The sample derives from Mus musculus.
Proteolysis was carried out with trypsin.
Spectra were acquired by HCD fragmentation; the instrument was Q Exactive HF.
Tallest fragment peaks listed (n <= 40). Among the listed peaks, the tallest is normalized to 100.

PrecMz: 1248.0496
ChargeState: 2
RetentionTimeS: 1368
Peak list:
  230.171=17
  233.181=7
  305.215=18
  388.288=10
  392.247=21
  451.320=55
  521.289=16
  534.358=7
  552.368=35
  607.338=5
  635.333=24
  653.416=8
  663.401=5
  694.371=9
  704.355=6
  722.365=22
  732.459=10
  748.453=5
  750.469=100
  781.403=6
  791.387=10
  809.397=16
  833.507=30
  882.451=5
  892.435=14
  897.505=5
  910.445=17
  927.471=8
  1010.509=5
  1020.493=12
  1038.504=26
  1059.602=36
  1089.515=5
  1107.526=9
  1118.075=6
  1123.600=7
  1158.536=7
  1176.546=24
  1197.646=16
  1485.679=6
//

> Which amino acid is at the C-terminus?
It is lysine (K).

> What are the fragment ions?
ion	m/z
y1 +K[TMTpro]	451.320
y2 +T	552.368
y3 +T	653.416
y4 +P	750.469
y5 +M[Oxidation]	897.505
y7 +PE	1123.600
b1 +[TMTpro]-S	392.247
b2 +E	521.289
b3 +N	635.333
b4 +S	722.365
b5 +S	809.397
b6 +T	910.445
b7 +Q	1038.504
y2-H2O	534.358
y4-H2O	732.459
y5-CH4SO	833.507
y7-CH4SO	1059.602
b4-H2O	704.355
b5-H2O	791.387
b6-H2O	892.435
b7-H2O	1020.493
b8-H3PO4	1107.526
a3	607.338
a4	694.371
a5	781.403
a6	882.451
a7	1010.509
cleaved tag	305.215

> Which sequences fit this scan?
[TMTpro]-SENSSTQS[Phospho]S[Phospho]PEM[Oxidation]PTTK[TMTpro]
Conf.: very high

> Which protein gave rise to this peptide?
Rap1 GTPase-activating protein 1 (Rap1gap, A2ALS5), residues 534 to 549.

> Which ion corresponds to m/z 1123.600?
The ion y7 gives the peak at m/z 1123.600; it corresponds to the last 7 residues (PEMPTTK), charge 1+.